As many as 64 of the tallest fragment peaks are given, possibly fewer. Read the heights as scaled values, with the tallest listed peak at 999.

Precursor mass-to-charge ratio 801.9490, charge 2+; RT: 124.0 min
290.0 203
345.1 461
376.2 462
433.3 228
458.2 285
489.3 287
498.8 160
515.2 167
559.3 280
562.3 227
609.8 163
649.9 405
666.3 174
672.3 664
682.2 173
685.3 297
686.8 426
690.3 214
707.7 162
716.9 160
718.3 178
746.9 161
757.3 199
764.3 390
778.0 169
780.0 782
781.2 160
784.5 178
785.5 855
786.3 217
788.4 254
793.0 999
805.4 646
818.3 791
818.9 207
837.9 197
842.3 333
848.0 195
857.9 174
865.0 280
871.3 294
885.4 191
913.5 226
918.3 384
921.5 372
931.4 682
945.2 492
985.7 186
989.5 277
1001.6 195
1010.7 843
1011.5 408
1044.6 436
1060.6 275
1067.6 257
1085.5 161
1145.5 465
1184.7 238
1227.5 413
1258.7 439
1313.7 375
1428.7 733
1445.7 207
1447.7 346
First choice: [TMT6plex]-DLTLLGATAVEDR, probability 0.99
Chemical formula: C66[13C]4H120N17[15N]O24
Monoisotopic mass: 1601.8827 Da
Taxon: Homo sapiens
Explained peaks: 290.0: y2+ | 345.1: b1+ | 458.2: b2+ | 559.3: b3+ | 672.3: b4+ | 690.3: y6+ | 785.5: b5+ | 793.0: prec-H2O++ | 818.3: y8+ | 842.3: b6+ | 913.5: b7+ | 931.4: y9+ | 1044.6: y10+ | 1067.6: b9-H2O+ | 1085.5: b9+ | 1145.5: y11+ | 1184.7: b10+ | 1258.7: y12+ | 1313.7: b11+ | 1428.7: b12+

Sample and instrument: organism=Homo sapiens. Brain capillaries lysed in DDM buffer, sonicated, reduced/alkylated, TCA-precipitated, LysC/trypsin digested, TMT 10-plex labelled, pooled, high-pH reversed-phase fractionated into 8 fractions; LC-MS2/MS3 on Orbitrap Fusion. Peptides were produced with trypsin as the protease. Acquisition: CID on Orbitrap Fusion. Fragment tolerance: 0.5 m/z.